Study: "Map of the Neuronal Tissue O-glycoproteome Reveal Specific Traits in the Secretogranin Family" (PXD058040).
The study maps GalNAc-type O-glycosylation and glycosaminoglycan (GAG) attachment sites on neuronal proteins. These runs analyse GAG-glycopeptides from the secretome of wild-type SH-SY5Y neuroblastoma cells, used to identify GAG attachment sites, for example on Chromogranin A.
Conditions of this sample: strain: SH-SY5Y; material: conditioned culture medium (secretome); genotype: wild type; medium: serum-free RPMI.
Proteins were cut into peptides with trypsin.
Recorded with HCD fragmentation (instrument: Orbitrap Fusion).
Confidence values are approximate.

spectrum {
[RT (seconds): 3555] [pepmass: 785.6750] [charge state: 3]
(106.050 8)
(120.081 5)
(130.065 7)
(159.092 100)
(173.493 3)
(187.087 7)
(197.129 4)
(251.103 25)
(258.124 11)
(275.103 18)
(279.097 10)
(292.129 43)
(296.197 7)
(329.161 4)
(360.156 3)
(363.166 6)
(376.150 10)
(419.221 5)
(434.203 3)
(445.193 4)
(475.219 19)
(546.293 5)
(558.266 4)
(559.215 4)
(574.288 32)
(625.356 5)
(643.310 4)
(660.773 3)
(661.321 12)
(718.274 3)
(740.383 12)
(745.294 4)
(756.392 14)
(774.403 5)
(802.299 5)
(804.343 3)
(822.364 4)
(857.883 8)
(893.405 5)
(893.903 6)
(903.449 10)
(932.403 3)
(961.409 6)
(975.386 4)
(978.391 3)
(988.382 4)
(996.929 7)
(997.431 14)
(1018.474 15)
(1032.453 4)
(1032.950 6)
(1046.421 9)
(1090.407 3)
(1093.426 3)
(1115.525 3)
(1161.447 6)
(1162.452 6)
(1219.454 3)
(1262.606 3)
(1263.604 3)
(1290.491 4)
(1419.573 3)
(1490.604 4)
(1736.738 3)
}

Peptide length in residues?
20 residues long.

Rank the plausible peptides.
{"DYPVVSIEDPFDQDDWAAWS": "99%"}

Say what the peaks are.
y1 106.050
y2 292.129
y3 363.166
y4 434.203
y8 978.391
y9 1093.426
b2 279.097
b3 376.150
b4 475.219
b5 574.288
b6 661.321
b7 774.403
b8 903.449
b9 1018.474
b10 1115.525
b6-H2O 643.310
b7-H2O 756.392
a2 251.103
a5 546.293
internal PV 197.129
internal WA 258.124
internal PVV 296.197
internal WAA 329.161
internal DPF 360.156
internal SIED 445.193
internal PVVSIE 625.356
imm F 120.081
imm W 159.092

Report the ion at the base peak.
m/z 159.092: imm W, the immonium ion of tryptophan.

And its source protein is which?
Gamma-enolase (ENO2, P09104), residues 286 to 305.

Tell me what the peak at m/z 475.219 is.
The peak at m/z 475.219 comes from b4, that is, the first 4 residues (DYPV), charge 1+.